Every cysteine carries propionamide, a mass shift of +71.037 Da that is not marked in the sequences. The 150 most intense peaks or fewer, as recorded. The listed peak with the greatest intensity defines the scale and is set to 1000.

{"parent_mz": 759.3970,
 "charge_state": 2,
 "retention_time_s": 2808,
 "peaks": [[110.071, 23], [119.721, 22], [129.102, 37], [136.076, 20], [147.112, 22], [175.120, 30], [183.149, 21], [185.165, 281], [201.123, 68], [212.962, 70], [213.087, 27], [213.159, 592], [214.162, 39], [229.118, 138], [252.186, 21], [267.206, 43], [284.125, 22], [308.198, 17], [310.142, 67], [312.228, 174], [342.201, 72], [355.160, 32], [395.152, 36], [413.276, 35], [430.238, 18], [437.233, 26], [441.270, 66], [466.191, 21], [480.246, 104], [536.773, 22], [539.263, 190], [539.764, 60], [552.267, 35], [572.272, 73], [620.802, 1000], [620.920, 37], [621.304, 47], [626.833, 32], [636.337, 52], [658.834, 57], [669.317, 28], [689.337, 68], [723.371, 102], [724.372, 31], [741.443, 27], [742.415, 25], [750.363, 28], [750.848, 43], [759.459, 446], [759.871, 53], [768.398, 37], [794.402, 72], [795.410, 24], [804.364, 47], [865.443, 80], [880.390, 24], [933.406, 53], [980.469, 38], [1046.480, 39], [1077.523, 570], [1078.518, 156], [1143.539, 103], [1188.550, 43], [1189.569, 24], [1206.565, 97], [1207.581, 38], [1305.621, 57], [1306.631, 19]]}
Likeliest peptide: VLVEPDAASGVAVM[+31.9898]K (highly likely)
Chemical formula: C65H112N16O23S | Calculated mass: 1516.7807 Da | Intensity explained: 55% | Backbone bonds with an ion: 11 of 14 | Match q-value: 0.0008 | Measured neutral mass: 1516.779 Da
Assigned peaks: [(213.159, "b2"), (1077.523, "y11"), (185.165, "a2"), (539.263, "y11++"), (312.228, "b3"), (1078.518, "y11 isotope"), (229.118, "internal-VE"), (480.246, "y4"), (723.371, "y7"), (1206.565, "y12"), (865.443, "y9"), (342.201, "internal-LVE"), (794.402, "y8"), (201.123, "internal-VE-CO"), (310.142, "y2"), (441.270, "b4"), (539.764, "y11++ isotope"), (1305.621, "y13"), (636.337, "y6"), (1188.550, "y12-H2O"), (214.162, "b2 isotope"), (980.469, "y10"), (129.102, "y1-H2O"), (413.276, "a4"), (355.160, "internal-PDAA"), (724.372, "y7 isotope"), (213.087, "internal-PD"), (795.410, "y8 isotope"), (284.125, "internal-PDA"), (147.112, "y1"), (1306.631, "y13 isotope")]

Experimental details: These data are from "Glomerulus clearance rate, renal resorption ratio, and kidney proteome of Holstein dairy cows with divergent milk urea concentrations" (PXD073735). Source organism: Bos taurus. Sample conditions: strain: German Holstein; material: kidney cortex and medulla; medium: total mixed ration, 15% crude protein. Protease for the digest: trypsin. Mass spectrometer used: Q Exactive HF.